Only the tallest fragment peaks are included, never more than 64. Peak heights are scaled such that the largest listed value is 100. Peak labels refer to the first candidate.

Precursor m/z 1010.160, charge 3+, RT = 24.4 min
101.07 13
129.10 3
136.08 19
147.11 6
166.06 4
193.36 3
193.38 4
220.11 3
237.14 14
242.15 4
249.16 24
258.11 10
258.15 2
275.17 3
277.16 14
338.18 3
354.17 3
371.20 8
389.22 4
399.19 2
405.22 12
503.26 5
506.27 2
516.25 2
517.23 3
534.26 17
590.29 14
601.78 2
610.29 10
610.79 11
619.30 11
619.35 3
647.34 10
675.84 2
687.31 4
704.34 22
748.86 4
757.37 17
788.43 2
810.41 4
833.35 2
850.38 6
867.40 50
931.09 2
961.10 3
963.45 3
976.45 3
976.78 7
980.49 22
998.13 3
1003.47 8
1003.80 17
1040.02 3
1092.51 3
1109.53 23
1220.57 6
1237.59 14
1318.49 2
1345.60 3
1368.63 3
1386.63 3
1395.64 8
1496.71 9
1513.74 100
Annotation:
ion	m/z
immonium Q	101.07
y1-H2O	129.10
immonium Y	136.08
y1	147.11
int(LQ)	242.15
int(YL-CO)	249.16
int(QE)	258.11
y2-NH3	258.15
y2	275.17
int(YL)	277.16
int(LQE)	371.20
y3	389.22
int(YLQ)	405.22
y4	503.26
int(YLQE)	534.26
y5	590.29
y10-H2O^2	610.29
y10-H2O^2 iso1	610.79
y10^2	619.30
y11^2	675.84
y6-NH3	687.31
y6	704.34
y12-NH3^2	748.86
y12^2	757.37
y7-NH3	850.38
y7	867.40
y8-NH3	963.45
y8	980.49
y9-NH3	1092.51
y9	1109.53
y10-NH3	1220.57
y10	1237.59
y12-NH3	1496.71
y12	1513.74
Assignment: [Acetyl]-YEASILTHDSSIRYLQEIYNSNNQK (high, 90%)
Elemental formula: C132H202N36O46; Explained intensity: 78%; Bonds covered: 12 of 24; Source protein: Fibrinogen gamma chain (FGG, P02679); Residues: 122-146; Taxon: Homo sapiens; Observed mass: 3027.458 Da; Order not fixed by the main ion series: Y1-R13

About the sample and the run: Taxonomy: Homo sapiens. The proteins underwent trypsin digestion. The fragments were produced by HCD.